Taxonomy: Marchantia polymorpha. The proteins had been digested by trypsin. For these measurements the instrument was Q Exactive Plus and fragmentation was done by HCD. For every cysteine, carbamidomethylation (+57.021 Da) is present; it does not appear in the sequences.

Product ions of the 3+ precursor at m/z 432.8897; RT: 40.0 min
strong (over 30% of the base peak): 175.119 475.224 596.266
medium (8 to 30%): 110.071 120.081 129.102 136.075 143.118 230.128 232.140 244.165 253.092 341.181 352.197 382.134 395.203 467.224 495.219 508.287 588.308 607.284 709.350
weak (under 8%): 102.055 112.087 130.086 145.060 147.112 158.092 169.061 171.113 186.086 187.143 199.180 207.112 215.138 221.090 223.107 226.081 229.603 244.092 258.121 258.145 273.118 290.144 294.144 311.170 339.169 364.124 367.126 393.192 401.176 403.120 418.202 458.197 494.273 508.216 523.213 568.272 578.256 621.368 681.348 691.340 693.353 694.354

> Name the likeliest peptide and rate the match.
{"TIHDELIGQDR": "99%"}

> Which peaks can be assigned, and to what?
175.12 → y1
290.14 → y2
418.20 → y3
475.22 → y4
588.31 → y5
215.14 → b2
352.20 → b3
467.22 → b4
596.27 → b5
709.35 → b6
158.09 → y1-NH3
273.12 → y2-NH3
401.18 → y3-NH3
458.20 → y4-NH3
229.60 → y4-NH3 2+
578.26 → b5-H2O
691.34 → b6-H2O
187.14 → a2
568.27 → a5
143.12 → int IG-CO
171.11 → int IG
186.09 → int GQ
244.09 → int QD
253.09 → int HD
364.12 → int HDE-H2O
382.13 → int HDE
495.22 → int IHDE
102.06 → imm. E
110.07 → imm. H
112.09 → imm. R-NH3

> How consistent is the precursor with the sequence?
Calc. m/z 432.8896, error +0.2 ppm.

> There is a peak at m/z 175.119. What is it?
The peak at m/z 175.119 comes from y1, that is, the last residue (R), charge 1+.